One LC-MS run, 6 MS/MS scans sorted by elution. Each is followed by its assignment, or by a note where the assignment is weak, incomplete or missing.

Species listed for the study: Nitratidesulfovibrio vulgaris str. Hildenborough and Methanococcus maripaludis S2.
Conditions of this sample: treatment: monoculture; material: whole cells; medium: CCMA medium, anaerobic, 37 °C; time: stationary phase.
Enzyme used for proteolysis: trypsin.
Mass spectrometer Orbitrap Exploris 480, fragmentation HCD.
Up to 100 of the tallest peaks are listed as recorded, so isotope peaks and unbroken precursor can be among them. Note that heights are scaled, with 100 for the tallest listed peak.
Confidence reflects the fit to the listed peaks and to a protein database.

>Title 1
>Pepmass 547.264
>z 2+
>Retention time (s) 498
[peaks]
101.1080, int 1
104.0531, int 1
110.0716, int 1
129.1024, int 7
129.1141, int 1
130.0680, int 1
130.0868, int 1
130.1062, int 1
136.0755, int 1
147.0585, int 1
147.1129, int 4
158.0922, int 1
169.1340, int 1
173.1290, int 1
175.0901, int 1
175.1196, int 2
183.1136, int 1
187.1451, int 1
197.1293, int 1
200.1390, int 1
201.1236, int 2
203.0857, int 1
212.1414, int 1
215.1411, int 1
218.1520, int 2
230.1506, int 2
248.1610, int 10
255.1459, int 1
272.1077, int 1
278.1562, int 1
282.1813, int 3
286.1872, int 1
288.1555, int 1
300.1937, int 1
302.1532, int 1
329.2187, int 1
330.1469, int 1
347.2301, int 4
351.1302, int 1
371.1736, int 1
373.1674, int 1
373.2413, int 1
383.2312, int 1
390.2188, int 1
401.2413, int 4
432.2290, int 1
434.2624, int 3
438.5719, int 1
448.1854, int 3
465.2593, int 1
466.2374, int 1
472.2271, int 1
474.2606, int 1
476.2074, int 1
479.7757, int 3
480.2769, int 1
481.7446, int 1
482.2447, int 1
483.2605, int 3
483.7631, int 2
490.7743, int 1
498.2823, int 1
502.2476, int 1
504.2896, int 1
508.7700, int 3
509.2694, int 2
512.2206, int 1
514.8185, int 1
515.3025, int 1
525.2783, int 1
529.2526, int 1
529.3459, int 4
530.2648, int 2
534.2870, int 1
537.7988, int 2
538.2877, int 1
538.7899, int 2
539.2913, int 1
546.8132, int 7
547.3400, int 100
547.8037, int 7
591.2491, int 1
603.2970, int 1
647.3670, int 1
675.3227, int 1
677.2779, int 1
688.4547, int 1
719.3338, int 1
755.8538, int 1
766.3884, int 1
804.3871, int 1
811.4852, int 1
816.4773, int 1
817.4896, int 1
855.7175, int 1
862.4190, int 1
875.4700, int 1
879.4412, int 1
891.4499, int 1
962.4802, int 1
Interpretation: MADEIGKSDK
Match confidence: 55%
Also possible: other (confidence 45%)
Measured neutral mass: 1092.513 Da
Assignments: 101.1080 Imm-K, 104.0531 Imm-M, 129.1024 y_1-H2O, 130.0868 y_1-NH3, 147.1129 y_1, 175.0901 a_2, 203.0857 b_2, 481.7446 y_9++, 482.2447 y_9++ M+1, 534.2870 y_5, 647.3670 y_6, 891.4499 y_8, 962.4802 y_9

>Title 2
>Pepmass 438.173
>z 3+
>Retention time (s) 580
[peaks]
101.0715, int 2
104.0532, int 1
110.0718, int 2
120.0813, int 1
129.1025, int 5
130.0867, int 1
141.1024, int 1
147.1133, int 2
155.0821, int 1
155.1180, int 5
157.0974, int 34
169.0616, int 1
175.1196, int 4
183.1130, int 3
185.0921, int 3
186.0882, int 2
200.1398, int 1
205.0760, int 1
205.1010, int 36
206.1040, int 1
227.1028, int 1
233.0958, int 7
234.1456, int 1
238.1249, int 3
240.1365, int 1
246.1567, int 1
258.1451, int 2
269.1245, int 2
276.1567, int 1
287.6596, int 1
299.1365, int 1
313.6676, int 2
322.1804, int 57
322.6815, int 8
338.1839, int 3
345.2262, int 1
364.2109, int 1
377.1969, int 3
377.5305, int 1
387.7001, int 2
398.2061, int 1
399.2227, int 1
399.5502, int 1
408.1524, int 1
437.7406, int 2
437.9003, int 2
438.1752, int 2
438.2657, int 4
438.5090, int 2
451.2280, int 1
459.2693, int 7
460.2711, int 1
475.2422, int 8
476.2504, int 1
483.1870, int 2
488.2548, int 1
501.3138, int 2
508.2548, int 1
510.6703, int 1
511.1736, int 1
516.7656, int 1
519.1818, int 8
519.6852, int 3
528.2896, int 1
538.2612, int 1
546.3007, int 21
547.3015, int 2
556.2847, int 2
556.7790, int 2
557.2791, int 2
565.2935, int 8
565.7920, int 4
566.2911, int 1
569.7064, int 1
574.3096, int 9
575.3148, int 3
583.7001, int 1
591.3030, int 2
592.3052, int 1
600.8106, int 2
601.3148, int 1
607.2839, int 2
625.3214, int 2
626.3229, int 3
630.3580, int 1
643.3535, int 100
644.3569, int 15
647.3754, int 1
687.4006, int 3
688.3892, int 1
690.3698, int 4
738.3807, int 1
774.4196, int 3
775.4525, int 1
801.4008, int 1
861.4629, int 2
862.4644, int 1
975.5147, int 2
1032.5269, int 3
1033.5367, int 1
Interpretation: unidentified
Measured neutral mass: 1311.497 Da

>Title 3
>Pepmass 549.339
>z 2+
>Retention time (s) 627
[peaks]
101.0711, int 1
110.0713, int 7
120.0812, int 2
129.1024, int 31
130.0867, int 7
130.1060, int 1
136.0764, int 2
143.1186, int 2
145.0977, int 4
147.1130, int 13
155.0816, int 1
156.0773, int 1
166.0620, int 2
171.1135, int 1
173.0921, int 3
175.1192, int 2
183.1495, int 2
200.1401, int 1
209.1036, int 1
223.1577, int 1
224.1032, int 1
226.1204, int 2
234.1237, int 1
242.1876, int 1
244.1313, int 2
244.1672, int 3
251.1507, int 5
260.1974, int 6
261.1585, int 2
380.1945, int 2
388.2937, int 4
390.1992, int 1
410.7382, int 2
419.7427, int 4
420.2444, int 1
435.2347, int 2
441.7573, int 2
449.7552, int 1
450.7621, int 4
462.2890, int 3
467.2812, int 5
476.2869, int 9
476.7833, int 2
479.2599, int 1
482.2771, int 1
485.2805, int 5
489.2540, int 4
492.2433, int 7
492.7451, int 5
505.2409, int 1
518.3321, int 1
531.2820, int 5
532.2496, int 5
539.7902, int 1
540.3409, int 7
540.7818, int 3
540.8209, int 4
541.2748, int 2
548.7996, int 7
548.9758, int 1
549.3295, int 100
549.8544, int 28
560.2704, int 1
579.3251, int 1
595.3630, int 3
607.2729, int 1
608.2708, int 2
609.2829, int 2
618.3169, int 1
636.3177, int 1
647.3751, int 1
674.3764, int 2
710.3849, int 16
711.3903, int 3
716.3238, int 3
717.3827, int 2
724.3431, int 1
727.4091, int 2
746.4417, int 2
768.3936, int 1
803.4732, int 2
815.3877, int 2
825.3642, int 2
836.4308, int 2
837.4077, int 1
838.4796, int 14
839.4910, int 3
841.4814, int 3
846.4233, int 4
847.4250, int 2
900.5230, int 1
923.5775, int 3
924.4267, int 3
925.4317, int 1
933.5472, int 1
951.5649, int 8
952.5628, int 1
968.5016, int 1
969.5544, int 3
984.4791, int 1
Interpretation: unidentified
Measured neutral mass: 1096.663 Da

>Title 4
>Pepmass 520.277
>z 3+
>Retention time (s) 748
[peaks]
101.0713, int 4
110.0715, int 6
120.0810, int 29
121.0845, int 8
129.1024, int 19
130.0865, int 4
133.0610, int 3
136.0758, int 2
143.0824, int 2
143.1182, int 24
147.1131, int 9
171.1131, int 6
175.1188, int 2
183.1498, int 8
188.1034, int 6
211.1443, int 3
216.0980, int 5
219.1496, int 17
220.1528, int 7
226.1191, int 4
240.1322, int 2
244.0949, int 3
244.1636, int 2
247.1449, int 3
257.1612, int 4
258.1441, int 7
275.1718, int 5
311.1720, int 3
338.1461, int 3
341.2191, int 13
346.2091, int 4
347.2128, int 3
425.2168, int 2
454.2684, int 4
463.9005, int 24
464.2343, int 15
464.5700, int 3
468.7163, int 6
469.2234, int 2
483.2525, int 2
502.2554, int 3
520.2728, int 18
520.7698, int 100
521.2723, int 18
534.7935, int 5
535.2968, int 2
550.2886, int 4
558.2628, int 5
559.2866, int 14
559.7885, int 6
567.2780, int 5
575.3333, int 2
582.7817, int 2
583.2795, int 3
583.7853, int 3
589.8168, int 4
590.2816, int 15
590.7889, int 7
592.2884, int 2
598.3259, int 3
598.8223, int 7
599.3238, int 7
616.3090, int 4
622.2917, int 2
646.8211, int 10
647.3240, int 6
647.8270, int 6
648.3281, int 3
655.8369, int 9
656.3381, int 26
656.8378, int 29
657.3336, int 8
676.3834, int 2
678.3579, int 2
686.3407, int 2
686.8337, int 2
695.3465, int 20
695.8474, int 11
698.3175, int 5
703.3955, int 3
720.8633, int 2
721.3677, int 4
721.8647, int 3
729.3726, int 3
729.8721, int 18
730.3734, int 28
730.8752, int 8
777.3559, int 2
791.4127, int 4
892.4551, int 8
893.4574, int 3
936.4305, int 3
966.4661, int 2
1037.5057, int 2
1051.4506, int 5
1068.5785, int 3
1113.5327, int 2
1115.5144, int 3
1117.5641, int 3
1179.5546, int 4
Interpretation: no reliable match
Measured neutral mass: 1557.809 Da

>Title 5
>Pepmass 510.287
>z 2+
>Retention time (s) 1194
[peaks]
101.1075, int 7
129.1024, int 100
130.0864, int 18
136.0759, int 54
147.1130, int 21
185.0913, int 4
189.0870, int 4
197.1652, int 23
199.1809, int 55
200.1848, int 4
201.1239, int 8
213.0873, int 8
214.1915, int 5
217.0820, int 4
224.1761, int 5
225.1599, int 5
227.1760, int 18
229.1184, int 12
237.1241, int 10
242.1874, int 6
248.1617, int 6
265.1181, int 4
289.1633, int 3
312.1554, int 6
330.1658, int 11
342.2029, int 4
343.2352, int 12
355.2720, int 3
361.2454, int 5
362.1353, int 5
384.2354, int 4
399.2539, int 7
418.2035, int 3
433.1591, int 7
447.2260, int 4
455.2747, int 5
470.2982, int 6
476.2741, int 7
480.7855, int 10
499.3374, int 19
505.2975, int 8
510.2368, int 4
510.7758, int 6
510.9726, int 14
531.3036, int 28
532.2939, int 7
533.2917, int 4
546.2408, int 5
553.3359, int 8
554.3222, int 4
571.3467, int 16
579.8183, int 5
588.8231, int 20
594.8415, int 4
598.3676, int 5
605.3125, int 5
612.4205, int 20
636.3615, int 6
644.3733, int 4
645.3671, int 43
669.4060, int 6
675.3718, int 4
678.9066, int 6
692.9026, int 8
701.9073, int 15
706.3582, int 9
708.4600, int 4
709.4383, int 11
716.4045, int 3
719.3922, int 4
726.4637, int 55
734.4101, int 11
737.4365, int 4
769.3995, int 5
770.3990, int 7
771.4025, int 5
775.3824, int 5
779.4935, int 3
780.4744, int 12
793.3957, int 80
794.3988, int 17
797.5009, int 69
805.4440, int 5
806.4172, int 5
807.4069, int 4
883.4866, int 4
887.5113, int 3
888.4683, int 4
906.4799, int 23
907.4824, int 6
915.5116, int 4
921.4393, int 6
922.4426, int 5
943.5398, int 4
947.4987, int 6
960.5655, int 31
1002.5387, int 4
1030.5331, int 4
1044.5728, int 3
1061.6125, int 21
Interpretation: ILSTEDLTK
Match confidence: 99%
From protein: Hydrogenase maturation protease, related (MMP1337, Q6LXL3)
Measured neutral mass: 1018.559 Da
Assignments: 101.1075 Imm-K, 129.1024 y_1-H2O, 130.0864 y_1-NH3, 147.1130 y_1, 199.1809 a_2, 200.1848 a_2 M+1, 227.1760 b_2, 248.1617 y_2, 312.1554 internal DLT-H2O, 330.1658 internal DLT, 343.2352 y_3-H2O, 361.2454 y_3, 433.1591 internal STED, 476.2741 y_4, 605.3125 y_5, 706.3582 y_6, 775.3824 y_7-H2O, 793.3957 y_7, 794.3988 y_7 M+1, 888.4683 y_8-H2O, 906.4799 y_8, 907.4824 y_8 M+1
Probable co-eluting peptide: KILDTYANIRPVK [z=3] - 242.1874 b_2, 355.2720 b_3, 470.2982 b_4, 499.3374 y_4, 571.3467 b_5, 612.4205 y_5, 726.4637 y_6, 734.4101 b_6, 797.5009 y_7, 805.4440 b_7, 960.5655 y_8, 1061.6125 y_9

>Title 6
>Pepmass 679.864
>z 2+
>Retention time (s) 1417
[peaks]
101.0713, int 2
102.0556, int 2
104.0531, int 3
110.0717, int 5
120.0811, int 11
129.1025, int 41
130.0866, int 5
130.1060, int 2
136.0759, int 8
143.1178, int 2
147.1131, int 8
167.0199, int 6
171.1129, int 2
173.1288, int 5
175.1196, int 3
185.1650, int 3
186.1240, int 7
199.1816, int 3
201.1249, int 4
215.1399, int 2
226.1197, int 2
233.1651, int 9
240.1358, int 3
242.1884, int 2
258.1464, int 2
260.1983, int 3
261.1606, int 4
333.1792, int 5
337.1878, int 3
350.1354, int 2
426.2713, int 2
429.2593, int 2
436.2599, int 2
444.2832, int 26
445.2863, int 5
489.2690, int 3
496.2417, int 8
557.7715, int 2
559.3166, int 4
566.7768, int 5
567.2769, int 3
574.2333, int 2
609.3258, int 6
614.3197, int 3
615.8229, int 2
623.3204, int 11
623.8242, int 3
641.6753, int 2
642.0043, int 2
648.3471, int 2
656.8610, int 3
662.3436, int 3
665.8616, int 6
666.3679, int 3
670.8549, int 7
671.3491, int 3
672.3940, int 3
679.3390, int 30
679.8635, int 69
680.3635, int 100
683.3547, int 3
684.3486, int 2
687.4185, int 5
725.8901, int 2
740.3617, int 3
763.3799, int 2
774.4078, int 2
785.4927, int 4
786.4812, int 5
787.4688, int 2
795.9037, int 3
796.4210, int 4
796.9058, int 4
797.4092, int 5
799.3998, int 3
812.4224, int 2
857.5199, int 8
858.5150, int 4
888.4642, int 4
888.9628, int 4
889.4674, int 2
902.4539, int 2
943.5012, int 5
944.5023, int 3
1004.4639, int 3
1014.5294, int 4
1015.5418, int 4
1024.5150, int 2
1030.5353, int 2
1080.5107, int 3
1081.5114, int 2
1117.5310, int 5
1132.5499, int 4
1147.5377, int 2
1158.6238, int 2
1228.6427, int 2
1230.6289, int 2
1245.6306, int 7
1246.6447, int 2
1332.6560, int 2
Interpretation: no reliable match
Measured neutral mass: 1357.713 Da